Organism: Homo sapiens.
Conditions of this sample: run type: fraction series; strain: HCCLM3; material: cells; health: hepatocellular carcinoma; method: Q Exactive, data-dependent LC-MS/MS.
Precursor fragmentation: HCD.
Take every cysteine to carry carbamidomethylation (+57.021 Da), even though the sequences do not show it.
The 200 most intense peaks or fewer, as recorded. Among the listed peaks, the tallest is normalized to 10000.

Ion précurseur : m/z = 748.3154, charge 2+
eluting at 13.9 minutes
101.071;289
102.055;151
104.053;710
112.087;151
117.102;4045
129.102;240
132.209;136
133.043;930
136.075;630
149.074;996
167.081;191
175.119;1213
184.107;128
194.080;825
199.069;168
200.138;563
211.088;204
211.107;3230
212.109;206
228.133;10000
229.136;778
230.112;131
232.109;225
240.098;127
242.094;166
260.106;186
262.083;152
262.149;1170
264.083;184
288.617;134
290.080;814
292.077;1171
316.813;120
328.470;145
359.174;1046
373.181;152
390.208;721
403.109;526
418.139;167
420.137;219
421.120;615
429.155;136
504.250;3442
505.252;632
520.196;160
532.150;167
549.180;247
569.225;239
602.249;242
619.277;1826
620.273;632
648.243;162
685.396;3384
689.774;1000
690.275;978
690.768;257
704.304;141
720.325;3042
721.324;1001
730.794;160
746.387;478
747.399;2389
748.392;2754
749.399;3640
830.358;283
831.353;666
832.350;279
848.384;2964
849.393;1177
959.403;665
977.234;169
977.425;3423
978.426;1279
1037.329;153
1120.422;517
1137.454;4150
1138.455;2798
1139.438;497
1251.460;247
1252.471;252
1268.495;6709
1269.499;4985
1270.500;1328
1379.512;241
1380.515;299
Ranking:
#1 VQMCEQTDNQSR (very strong)
Molecular formula: C56H94N20O24S2; Explained intensity: 74%; Backbone bonds with an ion: 10 of 11; Protein match: Nuclear pore complex protein Nup133 (NUP133, Q8WUM0); Location: 873-884; Species: Homo sapiens; Neutral mass: 1494.616 Da; Order not shown by the fragments: V1-Q2
Peak identities: 175.12 -> y1 +R | 262.15 -> y2 +S | 390.21 -> y3 +Q | 504.25 -> y4 +N | 619.28 -> y5 +D | 720.33 -> y6 +T | 848.38 -> y7 +Q | 977.43 -> y8 +E | 1137.45 -> y9 +C | 569.23 -> y9^2 | 1268.50 -> y10 +M | 228.13 -> b2 +VQ | 359.17 -> b3 +M | 648.24 -> b5 +CE | 373.18 -> y3-NH3 | 602.25 -> y5-NH3 | 831.35 -> y7-NH3 | 1120.42 -> y9-NH3 | 1251.46 -> y10-NH3 | 689.77 -> y11-H2O^2 | 211.11 -> b2-NH3 | 200.14 -> a2 | 230.11 -> QT internal | 232.11 -> QM-CO internal | 260.11 -> QM internal | 262.08 -> CE-CO internal | 264.08 -> MC-CO internal | 290.08 -> CE internal | 292.08 -> MC internal | 403.11 -> MCE-H2O internal | 418.14 -> CEQ internal | 420.14 -> QMC internal | 421.12 -> MCE internal | 549.18 -> QMCE internal | 101.07 -> imm. Q | 102.06 -> imm. E | 104.05 -> imm. M | 112.09 -> imm. R-NH3 | 133.04 -> imm. C(cam) | 212.11 -> b2-NH3+i | 229.14 -> b2+i | 505.25 -> y4+i | 690.28 -> y11-H2O^2+i | 721.32 -> y6+i | 832.35 -> y7-NH3+i | 849.39 -> y7+i | 978.43 -> y8+i | 1138.46 -> y9+i | 1252.47 -> y10-NH3+i | 1269.50 -> y10+i | 1270.50 -> y10+2i